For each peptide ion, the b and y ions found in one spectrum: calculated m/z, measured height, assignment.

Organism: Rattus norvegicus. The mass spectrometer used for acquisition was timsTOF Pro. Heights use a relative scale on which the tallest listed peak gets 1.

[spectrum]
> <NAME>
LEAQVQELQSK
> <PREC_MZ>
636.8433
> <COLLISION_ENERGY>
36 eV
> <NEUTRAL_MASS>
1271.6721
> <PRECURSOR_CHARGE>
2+
234.145 | 1.00 y(2); 243.134 | 0.41 b(2); 362.203 | 0.50 y(3); 475.287 | 0.37 y(4); 541.298 | 0.24 b(5)
604.330 | 0.38 y(5); 669.357 | 0.24 b(6); 732.389 | 0.36 y(6); 798.399 | 0.35 b(7); 911.483 | 0.28 b(8)
1030.553 | 0.23 y(9); 1039.542 | 0.50 b(9); 1159.595 | 0.18 y(10)

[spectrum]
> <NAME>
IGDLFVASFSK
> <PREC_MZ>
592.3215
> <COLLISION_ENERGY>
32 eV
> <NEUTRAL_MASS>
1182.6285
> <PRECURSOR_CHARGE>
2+
286.140 | 1.00 b(3); 399.224 | 0.77 b(4); 539.282 | 0.86 y(5); 638.351 | 0.76 y(6); 645.361 | 0.51 b(6)
785.419 | 0.43 y(7); 898.503 | 0.56 y(8); 1013.530 | 0.44 y(9); 1070.552 | 0.56 y(10)

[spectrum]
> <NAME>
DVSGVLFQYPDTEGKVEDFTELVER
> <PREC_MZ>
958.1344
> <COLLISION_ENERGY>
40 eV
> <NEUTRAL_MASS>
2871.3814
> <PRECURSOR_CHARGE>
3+
458.225 | 0.59 b(5); 571.309 | 0.37 b(6); 645.357 | 0.37 y(5); 718.377 | 0.50 b(7); 846.436 | 1.00 b(8)
868.430 | 0.38 b(16)++; 893.473 | 0.31 y(7); 932.452 | 0.06 y(16)++; 1013.984 | 0.43 y(17)++; 1078.013 | 0.20 y(18)++
1137.542 | 0.25 y(9); 1151.547 | 0.57 y(19)++; 1208.089 | 0.25 y(20)++; 1257.624 | 0.30 y(21)++; 1329.650 | 0.56 y(23)++

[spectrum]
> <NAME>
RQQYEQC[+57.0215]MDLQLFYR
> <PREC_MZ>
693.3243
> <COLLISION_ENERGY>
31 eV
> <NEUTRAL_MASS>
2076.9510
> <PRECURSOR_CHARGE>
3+
338.182 | 0.35 y(2); 413.226 | 0.91 b(3); 485.251 | 0.59 y(3); 497.214 | 0.63 b(7)++; 576.289 | 0.46 b(4)
598.335 | 0.95 y(4); 620.248 | 0.65 b(9)++; 623.291 | 0.43 y(9)++; 687.321 | 0.39 y(10)++; 705.331 | 0.54 b(5)
726.393 | 0.44 y(5); 740.819 | 0.72 b(11)++; 797.361 | 0.54 b(12)++; 833.374 | 0.51 y(12)++; 833.390 | 0.25 b(6)
839.477 | 0.74 y(6); 870.895 | 1.00 b(13)++; 954.504 | 0.48 y(7); 993.421 | 0.45 b(7); 1085.545 | 0.45 y(8)
1124.461 | 0.11 b(8); 1239.488 | 0.20 b(9); 1245.575 | 0.20 y(9)

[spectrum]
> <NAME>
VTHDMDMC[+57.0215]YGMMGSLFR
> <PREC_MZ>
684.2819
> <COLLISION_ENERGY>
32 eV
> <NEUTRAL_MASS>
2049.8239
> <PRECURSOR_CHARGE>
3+
449.717 | 0.57 y(8)++; 453.209 | 0.07 b(4); 522.303 | 0.46 y(4); 579.325 | 1.00 y(5); 605.720 | 0.34 b(10)++
611.264 | 0.50 y(10)++; 671.240 | 0.45 b(11)++; 699.277 | 0.29 b(6); 710.365 | 0.71 y(6); 830.317 | 0.35 b(7)
841.406 | 0.33 y(7); 898.427 | 0.47 y(8); 990.348 | 0.06 b(8); 1061.491 | 0.30 y(9); 1210.433 | 0.23 b(10)

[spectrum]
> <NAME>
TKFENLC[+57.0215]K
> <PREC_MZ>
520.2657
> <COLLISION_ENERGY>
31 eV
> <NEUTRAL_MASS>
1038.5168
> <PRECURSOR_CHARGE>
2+
230.150 | 0.08 b(2); 307.143 | 0.12 y(2); 377.218 | 0.20 b(3); 420.228 | 0.21 y(3); 506.261 | 0.07 b(4)
534.270 | 0.24 y(4); 620.304 | 0.08 b(5); 663.313 | 0.38 y(5); 733.388 | 0.11 b(6); 810.381 | 1.00 y(6)
893.419 | 0.07 b(7); 938.476 | 0.06 y(7)

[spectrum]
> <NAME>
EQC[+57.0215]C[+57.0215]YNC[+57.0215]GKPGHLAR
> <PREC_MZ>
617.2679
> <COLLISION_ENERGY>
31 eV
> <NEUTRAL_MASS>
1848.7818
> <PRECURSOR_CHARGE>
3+
246.156 | 0.09 y(2); 248.653 | 0.14 y(4)++; 258.108 | 0.11 b(2); 325.690 | 0.12 y(6)++; 359.240 | 0.07 y(3)
418.139 | 0.10 b(3); 418.248 | 0.12 y(8)++; 496.299 | 0.07 y(4); 498.264 | 0.24 y(9)++; 553.320 | 0.15 y(5)
555.285 | 0.45 y(10)++; 578.170 | 0.05 b(4); 636.817 | 0.62 y(11)++; 650.373 | 1.00 y(6); 716.832 | 0.53 y(12)++
778.468 | 0.03 y(7); 796.848 | 0.69 y(13)++; 835.490 | 0.20 y(8); 855.276 | 0.08 b(6); 860.877 | 0.11 y(14)++
995.520 | 0.04 y(9); 1072.328 | 0.08 b(8); 1109.563 | 0.05 y(10); 1200.423 | 0.05 b(9); 1272.627 | 0.08 y(11)

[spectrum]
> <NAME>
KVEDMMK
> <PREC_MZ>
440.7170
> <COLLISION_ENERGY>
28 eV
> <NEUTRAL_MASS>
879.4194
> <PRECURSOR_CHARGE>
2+
228.171 | 0.11 b(2); 278.153 | 0.11 y(2); 357.213 | 0.10 b(3); 409.194 | 0.33 y(3); 472.240 | 0.21 b(4)
524.221 | 0.29 y(4); 603.281 | 0.19 b(5); 653.263 | 0.94 y(5); 734.321 | 0.12 b(6); 752.332 | 1.00 y(6)

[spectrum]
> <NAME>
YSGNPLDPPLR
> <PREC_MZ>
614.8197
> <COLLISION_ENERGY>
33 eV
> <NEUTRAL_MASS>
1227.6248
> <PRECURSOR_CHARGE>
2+
308.124 | 0.59 b(3); 422.167 | 0.69 b(4); 482.309 | 0.33 y(4); 519.220 | 0.35 b(5); 597.336 | 0.39 y(5)
632.304 | 0.32 b(6); 710.420 | 0.17 y(6); 747.331 | 0.44 b(7); 807.472 | 1.00 y(7); 921.515 | 0.16 y(8)
978.537 | 0.29 y(9); 1054.520 | 0.08 b(10); 1065.569 | 0.17 y(10)

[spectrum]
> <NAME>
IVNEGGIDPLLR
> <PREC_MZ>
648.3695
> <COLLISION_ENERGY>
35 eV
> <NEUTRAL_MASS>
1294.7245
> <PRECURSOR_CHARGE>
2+
288.203 | 1.00 y(2); 327.203 | 0.52 b(3); 456.245 | 0.31 b(4); 498.340 | 0.85 y(4); 613.367 | 0.59 y(5)
726.451 | 0.95 y(6); 783.472 | 0.38 y(7); 798.399 | 0.46 b(8); 840.494 | 0.40 y(8); 969.536 | 0.46 y(9)
1083.579 | 0.59 y(10); 1182.648 | 0.23 y(11)

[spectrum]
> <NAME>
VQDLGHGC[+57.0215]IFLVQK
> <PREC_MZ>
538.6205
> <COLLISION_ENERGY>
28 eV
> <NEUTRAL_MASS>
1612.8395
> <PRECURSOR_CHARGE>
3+
228.134 | 0.62 b(2); 374.240 | 0.54 y(3); 374.242 | 0.43 y(6)++; 434.193 | 0.66 b(8)++; 487.324 | 0.53 y(4)
551.297 | 0.99 y(9)++; 579.808 | 0.72 y(10)++; 634.392 | 1.00 y(5); 636.350 | 0.58 y(11)++; 693.864 | 0.72 y(12)++
747.476 | 0.16 y(6); 757.893 | 0.53 y(13)++; 867.378 | 0.32 b(8); 907.507 | 0.27 y(7); 1158.609 | 0.47 y(10)
1240.614 | 0.67 b(11)

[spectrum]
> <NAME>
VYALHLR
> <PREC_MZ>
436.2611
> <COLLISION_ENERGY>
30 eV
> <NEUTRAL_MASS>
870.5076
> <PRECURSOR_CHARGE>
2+
288.203 | 0.61 y(2); 425.262 | 0.57 y(3); 538.346 | 0.43 y(4); 609.383 | 1.00 y(5); 697.403 | 0.39 b(6)
772.446 | 0.41 y(6)